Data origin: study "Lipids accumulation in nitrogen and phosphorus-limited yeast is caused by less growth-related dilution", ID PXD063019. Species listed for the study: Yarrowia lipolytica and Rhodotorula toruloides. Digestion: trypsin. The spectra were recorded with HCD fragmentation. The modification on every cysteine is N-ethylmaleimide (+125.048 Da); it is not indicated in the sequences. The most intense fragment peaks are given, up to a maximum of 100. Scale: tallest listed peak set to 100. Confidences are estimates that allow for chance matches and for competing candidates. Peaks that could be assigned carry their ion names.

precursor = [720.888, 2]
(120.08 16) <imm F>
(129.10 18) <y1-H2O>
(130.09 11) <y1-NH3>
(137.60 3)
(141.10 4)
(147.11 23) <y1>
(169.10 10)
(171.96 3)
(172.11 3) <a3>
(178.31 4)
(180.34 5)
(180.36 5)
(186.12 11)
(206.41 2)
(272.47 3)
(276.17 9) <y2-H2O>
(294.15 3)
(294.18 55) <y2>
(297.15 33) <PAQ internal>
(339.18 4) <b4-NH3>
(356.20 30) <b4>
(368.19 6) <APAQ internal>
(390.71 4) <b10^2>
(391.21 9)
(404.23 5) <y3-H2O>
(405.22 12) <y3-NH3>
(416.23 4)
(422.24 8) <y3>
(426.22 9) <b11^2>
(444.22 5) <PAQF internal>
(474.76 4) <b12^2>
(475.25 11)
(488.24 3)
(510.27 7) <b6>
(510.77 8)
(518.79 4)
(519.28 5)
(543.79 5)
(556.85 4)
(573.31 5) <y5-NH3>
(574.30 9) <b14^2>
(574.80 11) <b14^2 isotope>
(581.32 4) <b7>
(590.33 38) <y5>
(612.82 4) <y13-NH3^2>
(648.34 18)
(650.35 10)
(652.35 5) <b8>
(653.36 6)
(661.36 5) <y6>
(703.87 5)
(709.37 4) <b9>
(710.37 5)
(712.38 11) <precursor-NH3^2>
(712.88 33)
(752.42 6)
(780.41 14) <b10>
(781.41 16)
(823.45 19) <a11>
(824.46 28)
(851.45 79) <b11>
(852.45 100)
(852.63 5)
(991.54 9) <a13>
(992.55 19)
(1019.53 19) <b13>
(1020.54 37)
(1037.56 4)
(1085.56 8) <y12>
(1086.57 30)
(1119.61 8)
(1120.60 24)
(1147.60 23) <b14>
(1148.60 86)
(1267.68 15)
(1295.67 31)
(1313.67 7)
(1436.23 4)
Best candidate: AAGRPGAAGAAPAQFK
P(correct): 99%
Could also be: none found
Elemental formula: C63H101N21O18 | Calculated monoisotopic mass: 1439.7633 Da | Share of listed intensity explained: 47% | Bonds covered: 11 of 15 | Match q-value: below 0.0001 | Specificity: one end was not made by the enzyme | Stretches of unproven order: A1-R4, P5-G6